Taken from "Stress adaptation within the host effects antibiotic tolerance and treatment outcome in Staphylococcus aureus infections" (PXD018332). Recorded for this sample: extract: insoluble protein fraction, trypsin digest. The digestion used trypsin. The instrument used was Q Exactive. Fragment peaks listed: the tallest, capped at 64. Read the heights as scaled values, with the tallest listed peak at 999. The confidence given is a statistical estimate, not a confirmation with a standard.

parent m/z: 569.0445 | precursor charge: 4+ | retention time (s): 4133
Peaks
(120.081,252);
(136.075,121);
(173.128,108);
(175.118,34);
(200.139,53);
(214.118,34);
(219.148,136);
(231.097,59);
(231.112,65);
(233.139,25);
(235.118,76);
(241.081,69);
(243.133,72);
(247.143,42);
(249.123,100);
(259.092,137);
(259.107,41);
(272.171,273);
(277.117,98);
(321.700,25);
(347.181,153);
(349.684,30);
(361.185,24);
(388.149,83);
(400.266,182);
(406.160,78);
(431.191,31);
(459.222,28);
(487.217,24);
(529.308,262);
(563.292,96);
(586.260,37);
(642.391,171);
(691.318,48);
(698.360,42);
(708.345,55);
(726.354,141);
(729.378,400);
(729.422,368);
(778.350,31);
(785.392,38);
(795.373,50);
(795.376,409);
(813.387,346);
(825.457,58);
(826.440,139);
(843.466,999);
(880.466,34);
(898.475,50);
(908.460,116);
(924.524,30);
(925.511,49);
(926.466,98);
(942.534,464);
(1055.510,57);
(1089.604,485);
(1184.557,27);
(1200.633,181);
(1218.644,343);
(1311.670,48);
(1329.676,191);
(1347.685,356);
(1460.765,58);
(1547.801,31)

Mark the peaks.
m/z 175.118: y1 +R
m/z 272.171: y2 +P
m/z 400.266: y3 +K
m/z 529.308: y4 +E
m/z 642.391: y5 +L
m/z 321.700: y5++
m/z 729.422: y6 +S
m/z 843.466: y7 +N
m/z 942.534: y8 +V
m/z 1089.604: y9 +F
m/z 1218.644: y10 +E
m/z 1347.685: y11 +E
m/z 1460.765: y12 +L
m/z 1547.801: y13 +S
m/z 563.292: b5
m/z 726.354: b6 +Y
m/z 813.387: b7 +S
m/z 926.466: b8 +L
m/z 1055.510: b9 +E
m/z 1184.557: b10 +E
m/z 825.457: y7-H2O
m/z 826.440: y7-NH3
m/z 924.524: y8-H2O
m/z 925.511: y8-NH3
m/z 1200.633: y10-H2O
m/z 1329.676: y11-H2O
m/z 347.181: b3-H2O
m/z 708.345: b6-H2O
m/z 795.376: b7-H2O
m/z 908.460: b8-H2O
m/z 200.139: a2
m/z 698.360: a6
m/z 785.392: a7
m/z 898.475: a8
m/z 214.118: VN internal
m/z 219.148: FV-CO internal
m/z 231.097: EE-CO internal
m/z 235.118: HP internal
m/z 241.081: EE-H2O internal
m/z 243.133: LE internal
m/z 247.143: FV internal
m/z 249.123: EF-CO internal
m/z 259.092: EE internal
m/z 259.107: EF-H2O internal
m/z 277.117: EF internal
m/z 361.185: FVN internal
m/z 388.149: EEF-H2O internal
m/z 406.160: EEF internal
m/z 120.081: imm(F)
m/z 136.075: imm(Y)

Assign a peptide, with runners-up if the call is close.
- NIHPTYSLEEFVNSLEKPR | 0.98